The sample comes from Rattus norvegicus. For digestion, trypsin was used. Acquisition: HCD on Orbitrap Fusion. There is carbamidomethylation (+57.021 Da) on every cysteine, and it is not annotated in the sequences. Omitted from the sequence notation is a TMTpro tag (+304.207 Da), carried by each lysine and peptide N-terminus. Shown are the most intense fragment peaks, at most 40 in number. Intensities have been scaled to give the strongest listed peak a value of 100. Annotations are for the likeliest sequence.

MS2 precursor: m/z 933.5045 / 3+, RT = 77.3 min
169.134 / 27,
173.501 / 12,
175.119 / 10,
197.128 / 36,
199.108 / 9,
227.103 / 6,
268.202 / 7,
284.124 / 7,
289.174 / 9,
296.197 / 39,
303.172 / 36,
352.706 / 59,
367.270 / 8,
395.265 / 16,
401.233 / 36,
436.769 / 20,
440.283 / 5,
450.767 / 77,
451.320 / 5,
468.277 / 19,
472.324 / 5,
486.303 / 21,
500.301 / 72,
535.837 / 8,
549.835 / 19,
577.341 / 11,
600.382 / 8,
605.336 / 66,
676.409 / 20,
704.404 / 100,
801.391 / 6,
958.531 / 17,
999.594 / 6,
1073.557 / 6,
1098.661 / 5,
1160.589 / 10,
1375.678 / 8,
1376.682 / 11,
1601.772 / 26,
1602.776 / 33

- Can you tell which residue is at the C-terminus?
  It is arginine (R).

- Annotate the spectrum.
  175.119  y1
472.324  y4
600.382  y5
958.531  y8
1073.557  y9
1160.589  y10
1375.678  y13
1601.772  y15
801.391  y15²⁺
468.277  b1
605.336  b2
303.172  b2²⁺
704.404  b3
352.706  b3²⁺
401.233  b4²⁺
450.767  b5²⁺
999.594  b6
500.301  b6²⁺
1098.661  b7
549.835  b7²⁺
440.283  a1
577.341  a2
676.409  a3
169.134  VP-CO internal
197.128  VP internal
199.108  PE-CO internal
227.103  PE internal
284.124  PEG internal
296.197  VPV internal
395.265  VPVV internal
1376.682  y13 M+1
1602.776  y15 M+1

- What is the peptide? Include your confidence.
  YHVPVVVVPEGSASDTQEQAILR - near certain

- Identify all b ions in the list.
  b1, b2, b3, b4, b5, b6 and b7.

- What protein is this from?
  Dolichyl-diphosphooligosaccharide--protein glycosyltransferase subunit 2 (Rpn2, P25235), residues 267 to 289.

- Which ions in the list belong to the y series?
  y1, y4, y5, y8, y9, y10, y13 and y15.